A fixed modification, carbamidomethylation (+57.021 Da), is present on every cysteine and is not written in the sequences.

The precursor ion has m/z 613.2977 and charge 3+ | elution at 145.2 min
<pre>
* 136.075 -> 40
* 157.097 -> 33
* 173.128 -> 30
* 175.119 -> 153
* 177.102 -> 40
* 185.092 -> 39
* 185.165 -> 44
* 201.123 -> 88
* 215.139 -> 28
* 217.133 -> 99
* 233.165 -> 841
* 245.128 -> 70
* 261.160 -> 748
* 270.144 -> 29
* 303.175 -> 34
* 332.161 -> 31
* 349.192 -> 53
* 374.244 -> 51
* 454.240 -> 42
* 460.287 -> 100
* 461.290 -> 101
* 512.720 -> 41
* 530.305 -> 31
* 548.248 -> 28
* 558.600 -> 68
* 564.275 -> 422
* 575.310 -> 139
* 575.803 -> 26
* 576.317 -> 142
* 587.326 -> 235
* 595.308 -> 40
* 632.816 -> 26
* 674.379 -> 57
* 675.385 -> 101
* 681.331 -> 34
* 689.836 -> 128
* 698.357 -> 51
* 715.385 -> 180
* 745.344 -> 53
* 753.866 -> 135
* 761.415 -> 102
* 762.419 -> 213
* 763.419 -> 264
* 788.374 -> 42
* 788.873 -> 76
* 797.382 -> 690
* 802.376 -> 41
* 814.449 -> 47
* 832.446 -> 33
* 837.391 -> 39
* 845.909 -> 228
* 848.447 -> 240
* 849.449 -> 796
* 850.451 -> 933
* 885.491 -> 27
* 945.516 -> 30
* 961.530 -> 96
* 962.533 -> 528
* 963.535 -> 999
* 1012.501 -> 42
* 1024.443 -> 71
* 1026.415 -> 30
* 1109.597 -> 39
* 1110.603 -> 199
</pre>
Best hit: unidentified

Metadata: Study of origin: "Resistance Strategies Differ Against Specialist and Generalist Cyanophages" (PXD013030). The sample: organism: Synechococcus; treatment: uninfected. Protease for the digest: trypsin. Note that the data were acquired on Q Exactive with HCD fragmentation.